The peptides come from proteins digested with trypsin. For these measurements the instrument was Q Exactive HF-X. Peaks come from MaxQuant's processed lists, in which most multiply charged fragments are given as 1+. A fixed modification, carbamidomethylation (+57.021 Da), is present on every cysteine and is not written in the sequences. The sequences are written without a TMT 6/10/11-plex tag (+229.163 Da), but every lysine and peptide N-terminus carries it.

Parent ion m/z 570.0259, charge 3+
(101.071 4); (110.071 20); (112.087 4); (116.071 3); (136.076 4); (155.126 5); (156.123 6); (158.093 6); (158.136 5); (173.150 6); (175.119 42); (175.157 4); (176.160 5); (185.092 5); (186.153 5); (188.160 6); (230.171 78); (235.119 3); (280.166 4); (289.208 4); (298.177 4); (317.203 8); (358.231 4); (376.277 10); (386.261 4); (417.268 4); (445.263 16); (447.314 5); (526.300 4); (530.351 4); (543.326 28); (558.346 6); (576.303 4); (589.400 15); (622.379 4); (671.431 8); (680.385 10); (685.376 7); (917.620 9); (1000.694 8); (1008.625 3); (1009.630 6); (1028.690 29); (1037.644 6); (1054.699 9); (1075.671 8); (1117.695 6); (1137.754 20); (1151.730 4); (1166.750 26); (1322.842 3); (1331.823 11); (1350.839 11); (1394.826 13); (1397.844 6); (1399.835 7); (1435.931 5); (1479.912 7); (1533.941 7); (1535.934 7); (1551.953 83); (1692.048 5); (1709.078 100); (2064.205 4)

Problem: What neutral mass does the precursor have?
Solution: The m/z less the proton mass (1.00728), all multiplied by 3, is 1707.056 Da.

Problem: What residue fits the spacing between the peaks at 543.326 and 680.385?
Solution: The distance between the peaks is 137.059, which fits the residue mass of histidine (H), 137.059.

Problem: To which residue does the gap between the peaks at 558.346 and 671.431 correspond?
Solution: The observed gap, 113.085, agrees with the residue mass of leucine or isoleucine (L/I), 113.084.

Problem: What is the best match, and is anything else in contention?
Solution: SQILKHPSLAR (secure)

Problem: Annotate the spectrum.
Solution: 175.12 = y1+, 543.33 = y5+, 680.39 = y6+, 1037.64 = y7+, 317.20 = b1+, 445.26 = b2+, 558.35 = b3+, 671.43 = b4+, 1028.69 = b5+, 158.09 = y1-NH3+, 526.30 = y5-NH3+, 1331.82 = b8-H2O+, 289.21 = a1+, 417.27 = a2+, 530.35 = a3+, 1000.69 = a5+, 280.17 = PSL-H2O internal, 298.18 = PSL internal, 101.07 = Q immonium, 110.07 = H immonium, 112.09 = R-NH3 immonium, 230.17 = cleaved tag

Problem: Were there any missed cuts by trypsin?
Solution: Yes, 1; the enzyme did not cut after K5.

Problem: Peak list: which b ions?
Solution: b1, b2, b3, b4 and b5.